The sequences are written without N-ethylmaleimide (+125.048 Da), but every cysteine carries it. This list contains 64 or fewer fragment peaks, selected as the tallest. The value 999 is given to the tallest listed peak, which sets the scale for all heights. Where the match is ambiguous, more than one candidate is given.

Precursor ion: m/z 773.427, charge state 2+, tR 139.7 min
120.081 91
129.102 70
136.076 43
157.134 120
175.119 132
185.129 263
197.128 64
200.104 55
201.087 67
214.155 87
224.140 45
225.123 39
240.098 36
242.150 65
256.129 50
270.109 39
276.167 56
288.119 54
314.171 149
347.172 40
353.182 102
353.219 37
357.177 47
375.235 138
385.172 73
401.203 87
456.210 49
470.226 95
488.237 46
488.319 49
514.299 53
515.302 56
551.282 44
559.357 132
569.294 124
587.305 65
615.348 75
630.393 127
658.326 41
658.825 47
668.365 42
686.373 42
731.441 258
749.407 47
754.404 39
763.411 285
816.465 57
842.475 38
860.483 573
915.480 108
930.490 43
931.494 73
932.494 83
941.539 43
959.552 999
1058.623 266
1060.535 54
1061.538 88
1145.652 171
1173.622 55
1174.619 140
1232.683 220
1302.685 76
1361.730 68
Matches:
1. LAESSVVETAAIVTR | firm, 99%
Formula: C66H116N18O24; Calculated mass: 1544.8410 Da; Intensity explained: 65%; Bonds covered: 13 of 14; From protein: Fiery mountain, isoform D (fmt, M9PEH8); Organism: Drosophila melanogaster; Observed mass: 1544.839 Da; Order taken from the database: L1-A2
Assignments: 157.134 a2, 175.119 y1, 185.129 b2, 201.087 internal-AE, 270.109 internal-AES-H2O, 276.167 y2, 288.119 internal-AES, 314.171 b3, 375.235 y3, 401.203 b4, 470.226 b5-H2O, 488.237 b5, 488.319 y4, 559.357 y5, 569.294 b6-H2O, 587.305 b6, 630.393 y6, 668.365 b7-H2O, 686.373 b7, 731.441 y7, 842.475 y8-H2O, 860.483 y8, 941.539 y9-H2O, 959.552 y9, 1058.623 y10, 1145.652 y11, 1232.683 y12, 1361.730 y13

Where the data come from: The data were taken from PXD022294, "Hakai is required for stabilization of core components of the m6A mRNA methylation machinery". The specimen is from Drosophila melanogaster. Sample conditions: strain: S2R+; material: cells; genotype: control knockdown (lacZ dsRNA). The protein sample was treated with trypsin for digestion. Acquisition: HCD on Q Exactive Plus.